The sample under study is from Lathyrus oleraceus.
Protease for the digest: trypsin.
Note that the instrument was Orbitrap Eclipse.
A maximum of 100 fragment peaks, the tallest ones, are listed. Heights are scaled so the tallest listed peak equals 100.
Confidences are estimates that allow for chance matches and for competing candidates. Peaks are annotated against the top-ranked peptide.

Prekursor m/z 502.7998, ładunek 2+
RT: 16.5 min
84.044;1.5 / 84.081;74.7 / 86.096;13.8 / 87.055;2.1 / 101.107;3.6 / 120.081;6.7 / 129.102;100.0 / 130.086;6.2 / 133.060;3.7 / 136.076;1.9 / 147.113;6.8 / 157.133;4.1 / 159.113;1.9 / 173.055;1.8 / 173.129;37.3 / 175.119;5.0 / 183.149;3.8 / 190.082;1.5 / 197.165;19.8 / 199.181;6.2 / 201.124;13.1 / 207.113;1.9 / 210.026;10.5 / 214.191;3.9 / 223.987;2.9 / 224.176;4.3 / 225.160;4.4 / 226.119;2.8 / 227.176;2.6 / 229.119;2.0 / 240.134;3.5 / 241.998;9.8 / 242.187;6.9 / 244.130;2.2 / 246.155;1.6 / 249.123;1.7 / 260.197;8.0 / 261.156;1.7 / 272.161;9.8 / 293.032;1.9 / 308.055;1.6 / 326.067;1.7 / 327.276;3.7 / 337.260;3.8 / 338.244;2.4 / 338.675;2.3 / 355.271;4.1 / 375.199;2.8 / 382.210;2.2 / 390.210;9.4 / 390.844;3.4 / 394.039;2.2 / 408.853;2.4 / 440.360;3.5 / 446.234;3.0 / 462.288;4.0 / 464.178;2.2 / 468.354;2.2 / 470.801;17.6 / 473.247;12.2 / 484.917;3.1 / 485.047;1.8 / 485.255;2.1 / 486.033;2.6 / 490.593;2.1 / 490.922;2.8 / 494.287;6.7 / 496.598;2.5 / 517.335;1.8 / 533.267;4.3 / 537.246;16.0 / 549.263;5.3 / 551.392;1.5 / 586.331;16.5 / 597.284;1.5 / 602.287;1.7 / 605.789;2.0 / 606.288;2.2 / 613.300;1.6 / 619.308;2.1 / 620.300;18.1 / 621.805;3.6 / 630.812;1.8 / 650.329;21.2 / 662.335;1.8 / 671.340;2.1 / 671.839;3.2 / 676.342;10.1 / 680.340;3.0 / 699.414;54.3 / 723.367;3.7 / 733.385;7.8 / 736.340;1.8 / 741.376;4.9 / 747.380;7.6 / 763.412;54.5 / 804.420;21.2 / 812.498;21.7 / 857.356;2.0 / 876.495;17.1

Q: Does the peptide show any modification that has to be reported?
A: Yes, specifically oxidation on M5.

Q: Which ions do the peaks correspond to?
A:
| m/z | ion |
|---|---|
| 175.12 | y1+ +R |
| 390.21 | y4+ +GGT |
| 537.25 | y5+ +M(ox) |
| 650.33 | y6+ +I |
| 763.41 | y7+ +L |
| 382.21 | y7++ |
| 876.50 | y8+ +I |
| 242.19 | b2+ +KI |
| 355.27 | b3+ +L |
| 468.35 | b4+ +I |
| 473.25 | y5-CH4SO+ |
| 586.33 | y6-CH4SO+ |
| 699.41 | y7-CH4SO+ |
| 812.50 | y8-CH4SO+ |
| 224.18 | b2-H2O+ |
| 225.16 | b2-NH3+ |
| 337.26 | b3-H2O+ |
| 338.24 | b3-NH3+ |
| 551.39 | b5-CH4SO+ |
| 101.11 | a1+ |
| 214.19 | a2+ |
| 327.28 | a3+ |
| 440.36 | a4+ |
| 470.80 | prec-CH4SO++ |
| 494.29 | prec-NH3++ |
| 84.08 | Imm-K-NH3 |
| 86.10 | Imm-L/I |

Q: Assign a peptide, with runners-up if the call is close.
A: {"KILIM(ox)GGTR": "99%"}

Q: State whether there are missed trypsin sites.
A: 1, located after K1.

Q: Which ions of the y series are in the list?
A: y1, y4, y5, y6, y7 and y8.

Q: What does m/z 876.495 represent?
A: What appears at m/z 876.495 is y8+, namely the last 8 residues (ILIMGGTR), charge 1+.

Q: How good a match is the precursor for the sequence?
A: The computed m/z is 502.7997; the error is therefore +0.2 ppm.